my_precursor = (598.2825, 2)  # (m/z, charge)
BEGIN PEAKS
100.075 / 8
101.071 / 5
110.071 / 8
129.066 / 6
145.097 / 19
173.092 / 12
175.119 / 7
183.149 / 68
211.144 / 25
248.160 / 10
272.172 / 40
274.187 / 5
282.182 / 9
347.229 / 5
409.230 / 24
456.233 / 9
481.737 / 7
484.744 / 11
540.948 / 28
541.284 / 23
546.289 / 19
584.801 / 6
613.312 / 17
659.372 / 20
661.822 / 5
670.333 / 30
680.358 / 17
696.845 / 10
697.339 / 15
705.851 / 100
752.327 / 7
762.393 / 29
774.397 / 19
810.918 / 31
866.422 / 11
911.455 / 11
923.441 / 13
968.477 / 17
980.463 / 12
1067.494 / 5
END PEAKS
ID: GASGGGEGFEVTK
Confidence: fairly high
PTMs: none
Chemical formula: C50H78N14O20
Mass error: -1.0 ppm
Intensity explained: 12%
Bond coverage: 7 of 12
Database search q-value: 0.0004
From protein: Developmentally-regulated G-protein 1 (DRG1, Q9LQK0)
Residues: 47-59
Observed mass: 1194.550 Da
Assignments: 101.071 a2, 129.066 b2, 248.160 y2, 347.229 y3, 680.358 y6, 866.422 y8, 923.441 y9, 980.463 y10, 1067.494 y11

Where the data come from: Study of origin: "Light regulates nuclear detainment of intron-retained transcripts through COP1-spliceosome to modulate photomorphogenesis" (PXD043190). The biological material was derived from Arabidopsis thaliana. Sample details: genotype: DCS1 overexpression (YFP tag); treatment: immunoprecipitation bait DCS1 (YFP tag). Peptides were generated by digestion with trypsin. Fragmentation was carried out by HCD, with Orbitrap Fusion as the instrument.